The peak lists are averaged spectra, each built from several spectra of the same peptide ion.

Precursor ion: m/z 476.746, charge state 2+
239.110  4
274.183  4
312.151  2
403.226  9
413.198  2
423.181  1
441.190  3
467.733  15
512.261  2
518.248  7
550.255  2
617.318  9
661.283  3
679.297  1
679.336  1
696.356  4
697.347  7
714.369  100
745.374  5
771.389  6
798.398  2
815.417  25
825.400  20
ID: HTPVDEVR - 99%
Elemental formula: C40H65N13O14
Monoisotopic mass: 951.4774 Da
Share of listed intensity explained: 84%
Order not shown by the fragments: V7-R8
Fragment matches: 239.110 b2, 274.183 y2, 312.151 PVD internal, 403.226 y3, 413.198 TPVD internal, 441.190 PVDE internal, 467.733 precursor-H2O 2+, 518.248 y4, 550.255 b5, 617.318 y5, 661.283 b6-H2O, 679.297 b6, 696.356 y6-H2O, 697.347 y6-NH3, 714.369 y6, 798.398 y7-NH3, 815.417 y7

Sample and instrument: The specimen is from Zea mays. Peptide fragmentation: CID.